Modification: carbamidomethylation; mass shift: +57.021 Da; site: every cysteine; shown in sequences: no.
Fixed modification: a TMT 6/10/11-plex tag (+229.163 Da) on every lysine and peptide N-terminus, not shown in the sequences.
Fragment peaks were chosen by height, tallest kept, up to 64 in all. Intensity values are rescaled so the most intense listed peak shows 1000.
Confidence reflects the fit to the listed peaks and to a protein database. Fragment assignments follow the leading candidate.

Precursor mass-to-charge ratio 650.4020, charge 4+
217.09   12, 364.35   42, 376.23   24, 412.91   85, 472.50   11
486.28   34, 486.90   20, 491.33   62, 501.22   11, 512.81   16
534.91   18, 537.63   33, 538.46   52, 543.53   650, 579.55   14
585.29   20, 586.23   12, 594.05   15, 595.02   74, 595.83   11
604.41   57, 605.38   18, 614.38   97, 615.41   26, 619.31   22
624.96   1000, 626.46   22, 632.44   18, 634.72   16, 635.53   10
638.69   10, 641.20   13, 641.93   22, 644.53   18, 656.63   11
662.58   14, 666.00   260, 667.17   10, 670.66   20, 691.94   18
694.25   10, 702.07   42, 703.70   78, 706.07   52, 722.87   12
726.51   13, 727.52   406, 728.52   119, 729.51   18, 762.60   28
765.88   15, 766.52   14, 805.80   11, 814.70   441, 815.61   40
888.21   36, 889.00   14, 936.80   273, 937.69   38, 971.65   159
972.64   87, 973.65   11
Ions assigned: 376.23 -> y1 | 491.33 -> y2 | 604.41 -> y3 | 538.46 -> y5^2+ | 595.02 -> y6^2+ | 702.07 -> y8^2+ | 814.70 -> y10^2+ | 543.53 -> y10^3+ | 888.21 -> y11^2+ | 936.80 -> y12^2+ | 624.96 -> y12^3+ | 614.38 -> b4 | 727.52 -> b5 | 412.91 -> b6^2+ | 971.65 -> b7 | 706.07 -> b11^2+ | 762.60 -> b12^2+ | 605.38 -> y3 iso1 | 615.41 -> b4 iso1 | 728.52 -> b5 iso1 | 972.64 -> b7 iso1
Peptide matches:
1. LASLLPFPQDVINKLDK, almost certain
PTMs: only the fixed ones
Elemental formula: C113[13C]12H207N24[15N]3O31
Calculated monoisotopic mass: 2597.5765 Da
Protein match: Aryl hydrocarbon receptor (AHR, P35869)
Protein's organism: Homo sapiens
Residues whose order the peaks leave open: L1-L4, P8-Q9, D10-V11, N13-K14

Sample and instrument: The sample originates from Homo sapiens. The sample: fraction: 17. Cleaved with trypsin. Data were collected with CID fragmentation on Orbitrap Fusion Lumos. Low-resolution MS/MS; allow 0.5 m/z on fragment masses.